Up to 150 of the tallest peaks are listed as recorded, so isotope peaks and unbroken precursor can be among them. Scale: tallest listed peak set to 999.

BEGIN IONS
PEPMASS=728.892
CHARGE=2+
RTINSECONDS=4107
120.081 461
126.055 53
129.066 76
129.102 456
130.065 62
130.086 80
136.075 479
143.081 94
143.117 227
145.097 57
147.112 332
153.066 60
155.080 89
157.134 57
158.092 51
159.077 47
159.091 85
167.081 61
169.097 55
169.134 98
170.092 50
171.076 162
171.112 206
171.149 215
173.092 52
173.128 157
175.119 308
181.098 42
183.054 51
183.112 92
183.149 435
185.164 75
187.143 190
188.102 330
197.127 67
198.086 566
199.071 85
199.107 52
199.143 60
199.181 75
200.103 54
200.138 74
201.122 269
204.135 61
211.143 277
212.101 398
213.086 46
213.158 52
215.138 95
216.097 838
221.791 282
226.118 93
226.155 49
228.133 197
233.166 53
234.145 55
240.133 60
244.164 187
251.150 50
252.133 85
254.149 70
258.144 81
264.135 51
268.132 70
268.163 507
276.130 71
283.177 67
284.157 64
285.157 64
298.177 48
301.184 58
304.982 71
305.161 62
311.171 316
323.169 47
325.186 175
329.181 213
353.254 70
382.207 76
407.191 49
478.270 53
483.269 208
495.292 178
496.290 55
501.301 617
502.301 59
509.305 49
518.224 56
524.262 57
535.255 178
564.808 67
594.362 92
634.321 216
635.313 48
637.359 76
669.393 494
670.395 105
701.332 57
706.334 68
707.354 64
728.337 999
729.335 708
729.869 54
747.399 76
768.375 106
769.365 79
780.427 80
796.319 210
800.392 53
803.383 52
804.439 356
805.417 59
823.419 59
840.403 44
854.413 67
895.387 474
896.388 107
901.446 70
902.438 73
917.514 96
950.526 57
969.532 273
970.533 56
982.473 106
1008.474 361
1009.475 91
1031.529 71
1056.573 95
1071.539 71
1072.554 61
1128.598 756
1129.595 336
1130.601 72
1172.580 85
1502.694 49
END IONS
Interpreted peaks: 129.102 y1-H2O+, 130.086 y1-NH3+, 147.112 y1+, 188.102 a2+, 198.086 b2-H2O+, 199.071 b2-NH3+, 216.097 b2+, 258.144 y2-H2O+, 285.157 int. NLG, 301.184 a3+, 311.171 b3-H2O+, 325.186 int. LPN, 329.181 b3+, 382.207 int. PNLG, 407.191 y3+, 495.292 int. PNLGL, 518.224 y4-NH3+, 535.255 y4+, 564.808 y10++, 594.362 int. PNLGLV, 634.321 y5+, 747.399 y6+, 804.439 y7+, 917.514 y8+, 1128.598 y10+, 1129.595 y10+ isotope, 1130.601 y10+ 2nd isotope
Suggested sequence: NTLPNLGLVQMEK
Match probability: 0.99
Molecular formula: C63H109N17O20S; Calculated monoisotopic mass: 1455.7755 Da; Share of listed intensity explained: 30%; Backbone bonds with an ion: 9 of 12; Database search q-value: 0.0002; Source protein: TBC1 domain family member 1 (Tbc1d1, Q60949); Location: 1115-1127; Organism: Mus musculus

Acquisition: The sample was sourced from Mus musculus. enzyme=trypsin. The measurements used Q Exactive HF as the mass spectrometer and HCD for fragmentation.